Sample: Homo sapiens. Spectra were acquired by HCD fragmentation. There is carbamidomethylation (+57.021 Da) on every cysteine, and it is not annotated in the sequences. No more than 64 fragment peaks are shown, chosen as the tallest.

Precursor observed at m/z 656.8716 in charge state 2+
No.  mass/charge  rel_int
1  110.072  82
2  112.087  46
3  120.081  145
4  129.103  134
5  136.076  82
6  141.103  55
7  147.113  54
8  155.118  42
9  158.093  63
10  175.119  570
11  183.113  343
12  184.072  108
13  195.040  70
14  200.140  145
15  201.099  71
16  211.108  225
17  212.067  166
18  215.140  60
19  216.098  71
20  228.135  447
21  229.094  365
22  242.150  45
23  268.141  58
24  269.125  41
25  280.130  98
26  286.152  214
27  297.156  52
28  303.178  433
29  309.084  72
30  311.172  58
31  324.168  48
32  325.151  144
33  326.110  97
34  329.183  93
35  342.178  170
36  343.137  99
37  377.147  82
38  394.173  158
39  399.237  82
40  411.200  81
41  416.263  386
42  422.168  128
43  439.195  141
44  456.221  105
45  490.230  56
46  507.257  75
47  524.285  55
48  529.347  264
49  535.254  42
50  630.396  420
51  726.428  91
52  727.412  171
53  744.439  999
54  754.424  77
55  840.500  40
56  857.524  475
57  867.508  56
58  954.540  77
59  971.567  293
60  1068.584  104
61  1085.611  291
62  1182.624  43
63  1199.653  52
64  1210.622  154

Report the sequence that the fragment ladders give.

For the precursor at m/z 656.8716 in charge state 2+, the neutral mass is 1311.729 Da.

From a start of water plus a proton (19.018), the y ions read from the C-terminal end:
y1 175.119: +156.101 = R
y2 303.178: +128.059 = Q
y3 416.263: +113.085 = L/I
y4 529.347: +113.084 = L/I
y5 630.396: +101.049 = T
y6 744.439: +114.043 = N
y7 857.524: +113.085 = L/I
y8 971.567: +114.043 = N
y9 1085.611: +114.044 = N
y10 1199.653: +114.042 = N
Intact peptide (MH+) less the final y ion: 113.08 = L/I

b series read N-terminus first; origin at a proton (1.007):
b2 228.135: +227.128 = a gap that fits A + R, or L/I + N, or Q + V (order open)
b3 342.178: +114.043 = N
b4 456.221: +114.043 = N

Sequence matched: LNNNLNTLIQR (theoretical mass 1311.726 Da). The masses do not tell L from I, so that choice is not read from the ladders.

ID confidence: confident
Fragment ions:
112.09 → imm. R-NH3
158.09 → y1-NH3
175.12 → y1
200.14 → a2
201.10 → int(NN-CO)
211.11 → b2-NH3
215.14 → int(TL)
216.10 → int(NT)
228.14 → b2
229.09 → int(NN)
242.15 → int(IQ)
286.15 → y2-NH3
303.18 → y2
311.17 → int(LNT-H2O)
324.17 → b3-H2O
325.15 → b3-NH3
329.18 → int(LNT)
342.18 → b3
343.14 → int(NNN)
399.24 → y3-NH3
416.26 → y3
439.20 → b4-NH3
456.22 → b4
529.35 → y4
630.40 → y5
726.43 → y6-H2O
727.41 → y6-NH3
744.44 → y6
840.50 → y7-NH3
857.52 → y7
954.54 → y8-NH3
971.57 → y8
1068.58 → y9-NH3
1085.61 → y9
1182.62 → y10-NH3
1199.65 → y10